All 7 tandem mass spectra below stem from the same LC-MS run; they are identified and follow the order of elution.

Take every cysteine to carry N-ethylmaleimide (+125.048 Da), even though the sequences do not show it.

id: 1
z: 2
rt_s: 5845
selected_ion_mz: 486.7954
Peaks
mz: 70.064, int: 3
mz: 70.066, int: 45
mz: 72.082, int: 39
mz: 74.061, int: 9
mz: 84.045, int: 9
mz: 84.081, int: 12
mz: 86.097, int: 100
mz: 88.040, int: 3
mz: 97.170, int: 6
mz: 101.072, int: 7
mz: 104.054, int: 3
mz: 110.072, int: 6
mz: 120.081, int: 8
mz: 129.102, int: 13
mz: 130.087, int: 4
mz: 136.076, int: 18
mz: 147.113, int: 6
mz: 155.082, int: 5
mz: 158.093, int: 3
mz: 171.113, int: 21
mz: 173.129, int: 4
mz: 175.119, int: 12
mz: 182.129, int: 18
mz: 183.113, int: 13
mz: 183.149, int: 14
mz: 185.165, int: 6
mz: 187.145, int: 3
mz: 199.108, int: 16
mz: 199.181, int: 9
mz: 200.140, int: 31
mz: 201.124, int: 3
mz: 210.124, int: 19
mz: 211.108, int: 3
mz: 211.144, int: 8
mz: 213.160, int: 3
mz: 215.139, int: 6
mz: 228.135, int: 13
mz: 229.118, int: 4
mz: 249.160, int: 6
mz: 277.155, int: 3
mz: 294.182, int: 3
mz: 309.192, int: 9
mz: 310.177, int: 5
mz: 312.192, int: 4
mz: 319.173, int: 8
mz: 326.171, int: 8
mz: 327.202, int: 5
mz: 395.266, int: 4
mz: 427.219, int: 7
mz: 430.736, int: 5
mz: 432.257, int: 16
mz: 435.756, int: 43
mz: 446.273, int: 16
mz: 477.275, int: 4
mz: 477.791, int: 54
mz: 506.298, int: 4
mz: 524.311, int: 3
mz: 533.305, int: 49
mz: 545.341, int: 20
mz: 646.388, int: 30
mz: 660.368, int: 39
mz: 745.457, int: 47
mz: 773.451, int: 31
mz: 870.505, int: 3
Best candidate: QVVITLSGR
Posterior probability: 0.99
Elemental formula: C42H77N13O13 | Calculated mass: 971.5764 Da | Precursor mass error: -0.1 ppm | Share of listed intensity explained: 55% | Cleavages seen: 6 of 8 | Source protein: Splicing factor 3B subunit 3 (Sf3b3, Q9W0M7) | Position in protein: 553-561 | Taxon: Drosophila melanogaster | Order taken from the database: Q1-V2, S7-G8
Explained peaks:
- 175.12: y1
- 319.17: y3
- 432.26: y4
- 533.31: y5
- 646.39: y6
- 745.46: y7
- 228.14: b2
- 327.20: b3
- 158.09: y1-NH3
- 210.12: b2-H2O
- 211.11: b2-NH3
- 309.19: b3-H2O
- 310.18: b3-NH3
- 524.31: b5-NH3
- 101.07: a1
- 200.14: a2
- 477.79: prec-H2O++
- 173.13: internal LS-CO
- 183.11: internal LS-H2O
- 185.17: internal VI-CO
- 187.15: internal IT-CO
- 201.12: internal LS
- 213.16: internal VI
- 215.14: internal IT
- 72.08: Imm-V
- 74.06: Imm-T
- 84.05: Imm-Q-NH3
- 86.10: Imm-L/I

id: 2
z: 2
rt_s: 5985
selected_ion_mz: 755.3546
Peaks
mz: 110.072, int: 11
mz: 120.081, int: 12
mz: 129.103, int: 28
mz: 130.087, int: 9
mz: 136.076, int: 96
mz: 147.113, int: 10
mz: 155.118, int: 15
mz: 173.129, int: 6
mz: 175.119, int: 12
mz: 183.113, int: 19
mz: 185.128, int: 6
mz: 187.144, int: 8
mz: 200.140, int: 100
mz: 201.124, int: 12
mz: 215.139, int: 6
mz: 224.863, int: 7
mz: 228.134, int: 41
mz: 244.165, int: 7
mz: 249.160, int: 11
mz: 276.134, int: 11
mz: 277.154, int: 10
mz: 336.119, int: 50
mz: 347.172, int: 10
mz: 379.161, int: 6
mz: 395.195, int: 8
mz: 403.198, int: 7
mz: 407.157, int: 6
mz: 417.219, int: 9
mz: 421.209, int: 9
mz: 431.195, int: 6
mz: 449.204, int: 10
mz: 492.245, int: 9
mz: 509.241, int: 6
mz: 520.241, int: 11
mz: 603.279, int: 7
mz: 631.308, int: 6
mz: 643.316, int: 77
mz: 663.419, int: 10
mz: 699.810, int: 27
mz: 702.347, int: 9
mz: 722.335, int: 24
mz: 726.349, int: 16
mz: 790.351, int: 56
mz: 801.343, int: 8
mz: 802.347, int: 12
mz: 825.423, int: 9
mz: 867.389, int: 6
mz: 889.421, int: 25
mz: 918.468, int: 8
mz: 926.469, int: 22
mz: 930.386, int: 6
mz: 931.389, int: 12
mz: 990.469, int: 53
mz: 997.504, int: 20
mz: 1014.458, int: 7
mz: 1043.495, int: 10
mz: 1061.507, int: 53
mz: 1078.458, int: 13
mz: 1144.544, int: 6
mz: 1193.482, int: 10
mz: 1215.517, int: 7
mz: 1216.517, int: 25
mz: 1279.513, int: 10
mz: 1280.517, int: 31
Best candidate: GDYLATVM[Oxidation]PEGANR
Posterior probability: 0.99
Elemental formula: C63H100N18O23S | Calculated mass: 1508.6929 Da | Precursor mass error: +1.1 ppm | Share of listed intensity explained: 55% | Cleavages seen: 8 of 13 | Source protein: Ribosome biogenesis protein BOP1 homolog (CG5033, Q7K0Y1) | Position in protein: 584-597 | Taxon: Drosophila melanogaster | Order taken from the database: G1-Y3, P9-E10, G11-N13
Explained peaks:
- 175.12: y1
- 417.22: y4
- 643.32: y6
- 790.35: y7
- 889.42: y8
- 990.47: y9
- 1061.51: y10
- 336.12: b3
- 449.20: b4
- 520.24: b5
- 867.39: b8
- 726.35: y7-CH4SO
- 825.42: y8-CH4SO
- 926.47: y9-CH4SO
- 997.50: y10-CH4SO
- 1043.50: y10-H2O
- 431.20: b4-H2O
- 603.28: b6-H2O
- 702.35: b7-H2O
- 421.21: a4
- 492.25: a5
- 173.13: internal TV-CO
- 183.11: internal TV-H2O
- 185.13: internal LA
- 201.12: internal TV
- 249.16: internal YL-CO
- 277.15: internal YL
- 136.08: Imm-Y
Another precursor seems to contribute: NLSDFEYENTM[Oxidation]K [z=2] - y1 147.11, b2 228.13, y3 395.20, y4 509.24, y6 801.34, y7 930.39, y10 1279.51

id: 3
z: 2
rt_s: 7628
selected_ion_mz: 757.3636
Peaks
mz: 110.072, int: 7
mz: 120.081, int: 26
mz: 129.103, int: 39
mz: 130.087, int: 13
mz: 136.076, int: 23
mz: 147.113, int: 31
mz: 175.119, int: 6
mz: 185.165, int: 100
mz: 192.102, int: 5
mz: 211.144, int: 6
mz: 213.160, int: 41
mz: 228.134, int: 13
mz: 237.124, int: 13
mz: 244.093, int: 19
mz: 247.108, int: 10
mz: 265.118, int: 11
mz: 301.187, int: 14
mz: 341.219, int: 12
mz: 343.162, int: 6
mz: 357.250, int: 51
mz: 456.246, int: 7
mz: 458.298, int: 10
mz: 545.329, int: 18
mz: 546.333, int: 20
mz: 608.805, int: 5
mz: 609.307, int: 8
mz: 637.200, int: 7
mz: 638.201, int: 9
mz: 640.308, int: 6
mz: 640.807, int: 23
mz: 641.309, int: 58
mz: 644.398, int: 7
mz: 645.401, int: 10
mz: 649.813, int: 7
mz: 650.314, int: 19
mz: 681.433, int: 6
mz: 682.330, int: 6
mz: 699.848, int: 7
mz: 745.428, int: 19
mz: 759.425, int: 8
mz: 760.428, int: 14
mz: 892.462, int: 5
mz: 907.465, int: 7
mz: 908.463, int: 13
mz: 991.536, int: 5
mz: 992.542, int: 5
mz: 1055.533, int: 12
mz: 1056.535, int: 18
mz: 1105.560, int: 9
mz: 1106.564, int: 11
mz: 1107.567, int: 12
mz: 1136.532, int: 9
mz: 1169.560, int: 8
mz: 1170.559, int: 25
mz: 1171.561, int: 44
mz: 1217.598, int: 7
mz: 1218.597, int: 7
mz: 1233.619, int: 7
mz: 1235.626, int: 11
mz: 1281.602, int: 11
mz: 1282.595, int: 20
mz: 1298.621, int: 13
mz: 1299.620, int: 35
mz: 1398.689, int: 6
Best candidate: YTLDEM[Oxidation]PLM[Oxidation]LQK
Posterior probability: 0.90
Elemental formula: C66H108N14O22S2 | Calculated mass: 1512.7204 Da | Precursor mass error: -5.1 ppm | Share of listed intensity explained: 18% | Cleavages seen: 5 of 11 | Source protein: Lysine-specific demethylase 5 (Kdm5, Q9VMJ7) | Position in protein: 874-885 | Taxon: Drosophila melanogaster | Order taken from the database: Y1-T2, D4-E5, P7-Q11
Explained peaks:
- 147.11: y1
- 745.43: y6
- 892.46: y7
- 1136.53: y9
- 265.12: b2
- 129.10: y1-H2O
- 130.09: y1-NH3
- 681.43: y6-CH4SO
- 247.11: b2-H2O
- 237.12: a2
- 136.08: Imm-Y

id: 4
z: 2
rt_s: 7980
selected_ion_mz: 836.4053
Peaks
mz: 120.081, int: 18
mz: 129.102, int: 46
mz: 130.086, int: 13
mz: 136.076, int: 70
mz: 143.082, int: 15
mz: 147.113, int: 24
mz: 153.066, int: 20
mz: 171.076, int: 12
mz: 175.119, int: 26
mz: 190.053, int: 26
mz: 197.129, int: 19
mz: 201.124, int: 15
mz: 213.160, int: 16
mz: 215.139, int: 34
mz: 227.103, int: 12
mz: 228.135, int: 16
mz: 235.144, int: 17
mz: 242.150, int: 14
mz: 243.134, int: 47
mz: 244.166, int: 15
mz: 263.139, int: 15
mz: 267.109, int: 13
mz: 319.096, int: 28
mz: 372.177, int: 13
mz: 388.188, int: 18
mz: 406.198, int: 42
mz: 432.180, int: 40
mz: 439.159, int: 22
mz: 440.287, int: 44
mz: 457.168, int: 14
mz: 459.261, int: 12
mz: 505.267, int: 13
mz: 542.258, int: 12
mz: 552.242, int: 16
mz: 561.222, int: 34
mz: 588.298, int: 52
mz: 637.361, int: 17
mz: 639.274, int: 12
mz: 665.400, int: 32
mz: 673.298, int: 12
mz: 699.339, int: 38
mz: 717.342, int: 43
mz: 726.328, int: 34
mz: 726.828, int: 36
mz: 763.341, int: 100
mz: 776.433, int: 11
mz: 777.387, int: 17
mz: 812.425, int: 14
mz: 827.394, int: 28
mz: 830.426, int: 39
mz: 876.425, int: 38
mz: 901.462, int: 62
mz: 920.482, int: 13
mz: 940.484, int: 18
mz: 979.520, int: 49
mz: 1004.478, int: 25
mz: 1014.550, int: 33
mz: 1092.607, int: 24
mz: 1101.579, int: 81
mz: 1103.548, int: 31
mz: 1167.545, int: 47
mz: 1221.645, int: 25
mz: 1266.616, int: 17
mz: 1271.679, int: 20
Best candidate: ELYVYQLPEQSM[Oxidation]R
Posterior probability: 0.99
Elemental formula: C74H114N18O24S | Calculated mass: 1670.7974 Da | Precursor mass error: -0.8 ppm | Share of listed intensity explained: 34% | Cleavages seen: 7 of 12 | Source protein: Ubiquitin carboxyl-terminal hydrolase 32 (Usp32, M9PD06) | Position in protein: 934-946 | Taxon: Drosophila melanogaster | Order taken from the database: E1-L2, P8-M12
Explained peaks:
- 175.12: y1
- 763.34: y6
- 876.43: y7
- 1004.48: y8
- 1167.55: y9
- 1266.62: y10
- 243.13: b2
- 406.20: b3
- 505.27: b4
- 699.34: y6-CH4SO
- 812.43: y7-CH4SO
- 940.48: y8-CH4SO
- 1103.55: y9-CH4SO
- 388.19: b3-H2O
- 215.14: a2
- 827.39: prec-H2O++
- 136.08: Imm-Y

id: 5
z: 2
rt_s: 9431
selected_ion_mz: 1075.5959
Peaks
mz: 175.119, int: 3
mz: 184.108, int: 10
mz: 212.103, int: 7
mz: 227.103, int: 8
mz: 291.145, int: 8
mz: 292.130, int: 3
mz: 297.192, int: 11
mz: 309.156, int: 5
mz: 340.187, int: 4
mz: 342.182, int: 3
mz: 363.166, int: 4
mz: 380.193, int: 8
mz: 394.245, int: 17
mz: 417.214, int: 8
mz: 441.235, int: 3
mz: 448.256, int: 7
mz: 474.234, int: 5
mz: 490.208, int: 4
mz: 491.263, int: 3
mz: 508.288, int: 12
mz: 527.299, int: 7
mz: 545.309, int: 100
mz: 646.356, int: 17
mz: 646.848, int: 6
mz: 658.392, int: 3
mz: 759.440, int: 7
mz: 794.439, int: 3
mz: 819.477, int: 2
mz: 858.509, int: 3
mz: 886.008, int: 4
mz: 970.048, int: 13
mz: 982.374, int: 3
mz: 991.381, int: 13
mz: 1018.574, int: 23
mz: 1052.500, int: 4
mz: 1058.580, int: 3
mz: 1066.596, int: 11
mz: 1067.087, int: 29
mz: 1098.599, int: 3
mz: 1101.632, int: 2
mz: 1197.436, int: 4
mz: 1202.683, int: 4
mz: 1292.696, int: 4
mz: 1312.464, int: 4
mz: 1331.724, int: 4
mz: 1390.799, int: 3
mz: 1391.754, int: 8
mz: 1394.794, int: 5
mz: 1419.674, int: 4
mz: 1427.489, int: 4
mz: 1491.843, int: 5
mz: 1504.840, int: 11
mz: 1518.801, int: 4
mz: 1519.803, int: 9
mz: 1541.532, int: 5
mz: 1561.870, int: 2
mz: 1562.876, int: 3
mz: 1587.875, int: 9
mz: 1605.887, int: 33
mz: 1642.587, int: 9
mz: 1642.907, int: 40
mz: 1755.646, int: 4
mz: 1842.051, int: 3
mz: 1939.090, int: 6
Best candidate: NPPAKPTLETTAAVLTPPFGK
Posterior probability: 0.99
Elemental formula: C99H160N24O29 | Calculated mass: 2149.1783 Da | Precursor mass error: -0.5 ppm | Share of listed intensity explained: 77% | Cleavages seen: 13 of 20 | Source protein: Fiery mountain, isoform D (fmt, M9PEH8) | Position in protein: 343-363 | Taxon: Drosophila melanogaster | Order taken from the database: P6-L8, T11-A13, P18-K21
Explained peaks:
- 448.26: y4
- 545.31: y5
- 646.36: y6
- 759.44: y7
- 858.51: y8
- 1101.63: y11
- 1202.68: y12
- 1331.72: y13
- 1642.91: y16
- 886.01: y17++
- 1842.05: y18
- 1939.09: y19
- 970.05: y19++
- 1018.57: y20++
- 212.10: b2
- 309.16: b3
- 380.19: b4
- 508.29: b5
- 819.48: b8
- 1292.70: b13
- 646.85: b13++
- 1391.75: b14
- 1504.84: b15
- 1605.89: b16
- 291.15: b3-H2O
- 292.13: b3-NH3
- 363.17: b4-NH3
- 491.26: b5-NH3
- 1587.88: b16-H2O
- 794.44: b16-H2O++
- 184.11: a2
- 1066.60: prec-H2O++
- 1067.09: prec-NH3++
- 297.19: internal PAK
- 342.18: internal PPF
- 394.25: internal PPAK
- 441.24: internal PTLE

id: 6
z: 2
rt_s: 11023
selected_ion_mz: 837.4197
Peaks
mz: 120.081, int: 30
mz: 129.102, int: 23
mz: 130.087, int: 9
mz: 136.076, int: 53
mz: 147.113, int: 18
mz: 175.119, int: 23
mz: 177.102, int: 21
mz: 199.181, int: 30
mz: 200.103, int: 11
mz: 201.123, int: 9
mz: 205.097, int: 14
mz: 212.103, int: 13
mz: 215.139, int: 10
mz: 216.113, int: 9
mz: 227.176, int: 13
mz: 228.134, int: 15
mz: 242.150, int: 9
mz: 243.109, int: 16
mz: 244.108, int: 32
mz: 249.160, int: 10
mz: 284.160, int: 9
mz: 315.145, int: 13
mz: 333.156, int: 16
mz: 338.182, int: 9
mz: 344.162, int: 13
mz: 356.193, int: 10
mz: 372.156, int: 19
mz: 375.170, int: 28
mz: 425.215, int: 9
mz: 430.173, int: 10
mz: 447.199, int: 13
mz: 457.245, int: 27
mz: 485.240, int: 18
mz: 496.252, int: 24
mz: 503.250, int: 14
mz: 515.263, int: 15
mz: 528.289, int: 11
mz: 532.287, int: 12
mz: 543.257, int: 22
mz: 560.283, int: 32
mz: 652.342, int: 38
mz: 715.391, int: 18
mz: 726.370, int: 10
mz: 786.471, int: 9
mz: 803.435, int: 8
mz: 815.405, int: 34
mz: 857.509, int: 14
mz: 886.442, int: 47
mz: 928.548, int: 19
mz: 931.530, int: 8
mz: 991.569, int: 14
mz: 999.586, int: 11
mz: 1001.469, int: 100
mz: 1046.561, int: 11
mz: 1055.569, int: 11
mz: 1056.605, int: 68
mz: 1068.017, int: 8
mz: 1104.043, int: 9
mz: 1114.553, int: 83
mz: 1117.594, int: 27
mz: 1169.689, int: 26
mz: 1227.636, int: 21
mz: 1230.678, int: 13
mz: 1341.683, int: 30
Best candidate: GFQNLIDAYGVASYR
Posterior probability: 0.99
Elemental formula: C76H112N20O23 | Calculated mass: 1672.8209 Da | Precursor mass error: +2.3 ppm | Share of listed intensity explained: 56% | Cleavages seen: 12 of 14 | Source protein: V-type proton ATPase subunit a (Vha100-2, Q9VE75) | Position in protein: 373-387 | Taxon: Drosophila melanogaster | Order taken from the database: G1-F2, G10-V11
Explained peaks:
- 175.12: y1
- 338.18: y2
- 425.22: y3
- 496.25: y4
- 652.34: y6
- 815.41: y7
- 886.44: y8
- 1001.47: y9
- 1114.55: y10
- 1227.64: y11
- 1341.68: y12
- 205.10: b2
- 333.16: b3
- 447.20: b4
- 560.28: b5
- 726.37: y13-H2O++
- 315.15: b3-H2O
- 430.17: b4-NH3
- 543.26: b5-NH3
- 177.10: a2
- 532.29: a5
- 199.18: internal LI-CO
- 227.18: internal LI
- 228.13: internal NL
- 243.11: internal QN
- 356.19: internal QNL
- 120.08: Imm-F
- 136.08: Imm-Y
Another precursor seems to contribute: EPYLIGAAATGTLLGPK [z=2] - y1 147.11, b4 503.25, y8 786.47, y9 857.51, y10 928.55, y11 999.59, y12 1056.61, y13 1169.69

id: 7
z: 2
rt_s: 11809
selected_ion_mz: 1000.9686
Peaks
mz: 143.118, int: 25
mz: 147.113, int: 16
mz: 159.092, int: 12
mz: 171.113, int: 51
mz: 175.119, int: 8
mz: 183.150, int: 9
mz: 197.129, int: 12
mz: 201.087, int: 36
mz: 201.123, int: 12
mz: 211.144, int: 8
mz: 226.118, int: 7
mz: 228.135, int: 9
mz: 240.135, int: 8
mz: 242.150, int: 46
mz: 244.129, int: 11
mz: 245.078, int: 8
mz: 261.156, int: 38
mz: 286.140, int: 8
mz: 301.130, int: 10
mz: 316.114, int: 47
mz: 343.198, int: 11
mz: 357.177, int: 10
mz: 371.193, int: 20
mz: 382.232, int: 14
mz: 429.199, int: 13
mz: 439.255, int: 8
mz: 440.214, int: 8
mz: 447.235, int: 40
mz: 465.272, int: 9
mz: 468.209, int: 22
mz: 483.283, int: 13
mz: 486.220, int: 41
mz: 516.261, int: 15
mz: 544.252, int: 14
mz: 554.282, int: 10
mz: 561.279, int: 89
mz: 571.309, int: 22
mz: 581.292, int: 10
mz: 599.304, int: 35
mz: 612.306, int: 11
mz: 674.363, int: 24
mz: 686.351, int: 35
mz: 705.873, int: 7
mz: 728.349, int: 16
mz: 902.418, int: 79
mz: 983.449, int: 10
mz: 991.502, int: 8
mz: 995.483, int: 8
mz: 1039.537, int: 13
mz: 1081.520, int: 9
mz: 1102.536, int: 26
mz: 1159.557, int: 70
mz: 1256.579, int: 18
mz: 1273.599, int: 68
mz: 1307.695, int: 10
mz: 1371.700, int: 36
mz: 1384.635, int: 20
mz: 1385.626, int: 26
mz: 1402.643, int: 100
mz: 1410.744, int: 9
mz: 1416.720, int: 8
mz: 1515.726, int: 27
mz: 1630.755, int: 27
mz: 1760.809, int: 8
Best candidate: GLAEDIENGTVCINWNK
Posterior probability: 0.99
Elemental formula: C86H133N23O30S | Calculated mass: 1999.9309 Da | Precursor mass error: -4.1 ppm | Share of listed intensity explained: 79% | Cleavages seen: 14 of 16 | Source protein: 116 kDa U5 small nuclear ribonucleoprotein component (Dmel\CG4849, Q9VAX8) | Position in protein: 698-714 | Taxon: Drosophila melanogaster | Order taken from the database: G1-L2, T10-V11
Explained peaks:
- 147.11: y1
- 261.16: y2
- 447.24: y3
- 561.28: y4
- 674.36: y5
- 902.42: y6
- 1102.54: y8
- 1159.56: y9
- 1273.60: y10
- 1402.64: y11
- 1515.73: y12
- 1630.76: y13
- 171.11: b2
- 242.15: b3
- 371.19: b4
- 486.22: b5
- 599.30: b6
- 728.35: b7
- 244.13: y2-NH3
- 544.25: y4-NH3
- 1256.58: y10-NH3
- 1384.64: y11-H2O
- 1385.63: y11-NH3
- 468.21: b5-H2O
- 581.29: b6-H2O
- 1081.52: b11-H2O
- 143.12: a2
- 343.20: a4
- 571.31: a6
- 201.09: internal AE
- 201.12: internal TV
- 228.14: internal IN
- 245.08: internal ED
- 301.13: internal NW
- 316.11: internal AED
- 357.18: internal IEN
- 429.20: internal LAED
- 159.09: Imm-W

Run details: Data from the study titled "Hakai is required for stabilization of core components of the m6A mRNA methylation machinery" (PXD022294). Sampled organism(s): Drosophila melanogaster. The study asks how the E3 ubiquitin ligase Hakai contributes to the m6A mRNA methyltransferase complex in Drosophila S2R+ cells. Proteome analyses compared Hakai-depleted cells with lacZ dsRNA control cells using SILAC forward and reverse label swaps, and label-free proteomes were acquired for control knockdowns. Sample conditions: strain: S2R+; material: cells; genotype: control knockdown (lacZ dsRNA). The proteins underwent trypsin digestion. Spectra were acquired by HCD fragmentation; the instrument was Q Exactive Plus.